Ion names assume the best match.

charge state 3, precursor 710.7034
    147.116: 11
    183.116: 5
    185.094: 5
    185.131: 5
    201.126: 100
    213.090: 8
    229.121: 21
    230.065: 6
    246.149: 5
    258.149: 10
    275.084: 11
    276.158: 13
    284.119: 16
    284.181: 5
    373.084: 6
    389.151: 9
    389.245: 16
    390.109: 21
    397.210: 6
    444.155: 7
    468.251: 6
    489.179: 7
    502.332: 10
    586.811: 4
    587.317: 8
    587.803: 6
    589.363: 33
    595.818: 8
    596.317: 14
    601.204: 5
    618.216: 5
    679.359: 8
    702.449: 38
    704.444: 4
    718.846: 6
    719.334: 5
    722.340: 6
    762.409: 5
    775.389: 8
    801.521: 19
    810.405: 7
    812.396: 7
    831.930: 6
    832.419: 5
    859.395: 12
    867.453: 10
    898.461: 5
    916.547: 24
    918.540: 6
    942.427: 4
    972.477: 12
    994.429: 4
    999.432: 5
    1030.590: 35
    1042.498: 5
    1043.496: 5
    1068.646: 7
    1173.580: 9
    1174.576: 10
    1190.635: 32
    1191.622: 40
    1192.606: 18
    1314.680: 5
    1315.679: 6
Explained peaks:
- 722.340: y6
- 859.395: y7 +H
- 972.477: y8 +L
- 718.846: y12^2
- 775.389: y13^2 +L
- 831.930: y14^2 +L
- 867.453: y15^2 +A
- 213.090: b2 +DP
- 397.210: b4 +AL
- 468.251: b5 +A
- 185.094: a2
Proposed peptides:
  DPALALLSDYVLHNSNTMR | 0.90
Elemental formula: C92H148N26O30S; Mass error: +14.5 ppm; Backbone bonds with an ion: 8 of 18; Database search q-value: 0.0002; Neutral mass: 2129.088 Da; Order not fixed by the main ion series: D1-P2, A3-L4, S8-V11, N14-R19

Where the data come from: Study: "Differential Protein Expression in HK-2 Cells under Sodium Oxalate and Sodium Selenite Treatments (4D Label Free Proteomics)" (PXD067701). Species: Homo sapiens. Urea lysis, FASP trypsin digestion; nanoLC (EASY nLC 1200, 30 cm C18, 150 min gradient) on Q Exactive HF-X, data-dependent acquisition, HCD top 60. The sample: strain: HK-2; material: cells. Cleavage enzyme: trypsin. Fragmentation | HCD.